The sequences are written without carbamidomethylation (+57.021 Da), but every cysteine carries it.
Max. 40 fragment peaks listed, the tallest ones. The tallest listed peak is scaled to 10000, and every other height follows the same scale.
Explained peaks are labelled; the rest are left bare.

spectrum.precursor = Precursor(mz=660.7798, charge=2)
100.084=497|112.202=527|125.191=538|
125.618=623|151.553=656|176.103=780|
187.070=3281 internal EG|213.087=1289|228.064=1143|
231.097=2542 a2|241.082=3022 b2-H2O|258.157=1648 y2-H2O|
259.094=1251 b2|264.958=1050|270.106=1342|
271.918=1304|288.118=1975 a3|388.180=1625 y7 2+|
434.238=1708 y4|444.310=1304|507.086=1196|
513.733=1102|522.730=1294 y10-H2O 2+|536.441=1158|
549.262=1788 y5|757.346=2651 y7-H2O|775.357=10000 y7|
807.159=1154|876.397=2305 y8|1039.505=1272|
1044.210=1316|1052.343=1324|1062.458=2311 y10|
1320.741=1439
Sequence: EEGETPEDTGTR
Match confidence: good
Close rivals: none
Chemical formula: C51H81N15O26
Share of listed intensity explained: 64%
Measured neutral mass: 1319.545 Da
Residues whose order the peaks leave open: G3-E4, P6-E7, T9-R12

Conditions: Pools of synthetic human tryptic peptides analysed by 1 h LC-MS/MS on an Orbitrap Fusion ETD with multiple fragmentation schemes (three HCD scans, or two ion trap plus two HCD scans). Recorded for this sample: run type: standard. The technique used to fragment the peptides was HCD. Sample: chemically synthesised peptides.